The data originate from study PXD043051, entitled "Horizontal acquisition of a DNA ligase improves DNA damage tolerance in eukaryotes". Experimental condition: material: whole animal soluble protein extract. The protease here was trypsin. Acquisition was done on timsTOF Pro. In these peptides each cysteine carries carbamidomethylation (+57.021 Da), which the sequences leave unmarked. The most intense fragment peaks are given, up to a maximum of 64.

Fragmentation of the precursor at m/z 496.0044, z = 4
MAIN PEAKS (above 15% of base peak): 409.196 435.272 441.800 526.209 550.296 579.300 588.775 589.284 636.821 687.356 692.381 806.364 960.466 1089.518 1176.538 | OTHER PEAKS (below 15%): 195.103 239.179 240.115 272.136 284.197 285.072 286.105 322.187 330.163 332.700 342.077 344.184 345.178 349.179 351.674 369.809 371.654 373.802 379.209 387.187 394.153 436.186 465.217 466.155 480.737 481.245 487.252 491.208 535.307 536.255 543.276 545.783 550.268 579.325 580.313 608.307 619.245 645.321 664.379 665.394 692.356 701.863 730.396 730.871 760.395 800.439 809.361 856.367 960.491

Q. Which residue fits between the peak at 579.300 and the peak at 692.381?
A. The gap is 113.081, which matches leucine or isoleucine (L/I), residue mass 113.084.

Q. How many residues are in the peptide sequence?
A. 16 amino acid residues.

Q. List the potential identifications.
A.
#1 RDHLGLISECLHDLFR | 90%

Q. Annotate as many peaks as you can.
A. 322.187 (y2+), 435.272 (y3+), 550.296 (y4+), 687.356 (y5+), 344.184 (y5++), 800.439 (y6+), 960.466 (y7+), 480.737 (y7++), 1089.518 (y8+), 1176.538 (y9+), 588.775 (y9++), 645.321 (y10++), 701.863 (y11++), 487.252 (y12+++), 272.136 (b2+), 409.196 (b3+), 579.300 (b5+), 692.381 (b6+), 536.255 (y8-H2O++), 284.197 (internal LGL), 330.163 (internal ISE), 526.209 (internal CLHD)